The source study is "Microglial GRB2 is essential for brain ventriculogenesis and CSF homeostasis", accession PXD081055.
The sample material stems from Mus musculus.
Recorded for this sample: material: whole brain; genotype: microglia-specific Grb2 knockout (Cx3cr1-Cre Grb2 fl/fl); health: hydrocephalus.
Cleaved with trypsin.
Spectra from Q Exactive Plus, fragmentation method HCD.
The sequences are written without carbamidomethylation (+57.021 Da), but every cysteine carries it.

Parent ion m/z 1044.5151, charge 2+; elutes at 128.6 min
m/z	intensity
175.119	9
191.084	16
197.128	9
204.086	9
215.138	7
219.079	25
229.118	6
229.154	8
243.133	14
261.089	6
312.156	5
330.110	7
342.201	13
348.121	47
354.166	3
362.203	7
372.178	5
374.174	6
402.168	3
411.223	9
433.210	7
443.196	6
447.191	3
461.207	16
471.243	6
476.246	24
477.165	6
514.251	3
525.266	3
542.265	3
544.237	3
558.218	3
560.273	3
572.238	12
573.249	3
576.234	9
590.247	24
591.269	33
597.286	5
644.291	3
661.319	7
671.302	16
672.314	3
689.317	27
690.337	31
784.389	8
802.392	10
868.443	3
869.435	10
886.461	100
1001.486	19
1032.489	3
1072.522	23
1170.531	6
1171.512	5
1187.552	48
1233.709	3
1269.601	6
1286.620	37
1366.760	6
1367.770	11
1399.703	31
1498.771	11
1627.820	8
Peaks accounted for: 362.203 y3 +SQK; 476.246 y4 +N; 591.269 y5 +D; 690.337 y6 +V; 886.461 y8 +PV; 1001.486 y9 +D; 1072.522 y10 +A; 1187.552 y11 +D; 1286.620 y12 +V; 1399.703 y13 +L; 1498.771 y14 +V; 1627.820 y15 +E; 219.079 b2 +SM; 348.121 b3 +E; 461.207 b4 +I; 590.247 b5 +E; 689.317 b6 +V; 802.392 b7 +L; 868.443 y8-H2O; 869.435 y8-NH3; 1170.531 y11-NH3; 1269.601 y12-NH3; 330.110 b3-H2O; 443.196 b4-H2O; 572.238 b5-H2O; 671.302 b6-H2O; 784.389 b7-H2O; 191.084 a2; 433.210 a4; 661.319 a6; 197.128 int PV; 215.138 int EI-CO; 229.118 int EV; 243.133 int EI; 261.089 int ME; 312.156 int DPV; 342.201 int IEV; 354.166 int EIE-H2O; 372.178 int EIE; 374.174 int MEI; 411.223 int DPVV; 471.243 int EIEV; 525.266 int PVVDN
Leading candidate: SMEIEVLVDADPVVDNSQK, confident
Formula: C88H146N22O34S
Matched intensity: 87%
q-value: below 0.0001
From protein: Cytosolic acyl coenzyme A thioester hydrolase (Acot7, Q91V12)
Protein positions: 304-322
Observed mass: 2087.016 Da